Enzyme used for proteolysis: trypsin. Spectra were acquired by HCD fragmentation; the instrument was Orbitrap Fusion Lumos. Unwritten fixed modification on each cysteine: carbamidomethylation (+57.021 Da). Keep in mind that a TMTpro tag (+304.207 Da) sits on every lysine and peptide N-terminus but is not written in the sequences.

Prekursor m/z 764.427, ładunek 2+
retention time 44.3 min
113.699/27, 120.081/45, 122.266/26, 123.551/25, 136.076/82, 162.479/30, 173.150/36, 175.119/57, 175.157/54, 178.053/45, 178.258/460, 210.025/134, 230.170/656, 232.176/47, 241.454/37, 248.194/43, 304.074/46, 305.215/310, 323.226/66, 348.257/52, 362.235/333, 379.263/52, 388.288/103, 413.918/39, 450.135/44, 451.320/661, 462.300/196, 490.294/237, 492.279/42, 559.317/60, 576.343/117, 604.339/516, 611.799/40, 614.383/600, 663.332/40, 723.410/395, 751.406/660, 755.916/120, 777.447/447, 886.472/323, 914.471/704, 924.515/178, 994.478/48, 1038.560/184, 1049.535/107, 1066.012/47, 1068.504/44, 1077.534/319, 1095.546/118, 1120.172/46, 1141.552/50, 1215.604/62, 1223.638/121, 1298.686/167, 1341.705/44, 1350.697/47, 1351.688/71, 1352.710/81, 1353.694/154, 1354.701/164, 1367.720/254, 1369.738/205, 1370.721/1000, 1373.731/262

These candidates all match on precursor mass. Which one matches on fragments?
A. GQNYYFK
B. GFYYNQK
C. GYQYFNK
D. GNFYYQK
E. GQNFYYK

Candidate E.

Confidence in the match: near certain, 99%
Ion assignments:
y(1): 451.32
y(2): 614.38
y(3): 777.45
y(4): 924.52
y(5): 1038.56
b(1): 362.24
b(2): 490.29
b(3): 604.34
b(4): 751.41
b(5): 914.47
b(6): 1077.53
a(2): 462.30
a(3): 576.34
a(4): 723.41
a(5): 886.47
a(6): 1049.54
p-NH3++: 755.92
imm. F: 120.08
imm. Y: 136.08
intact tag: 305.22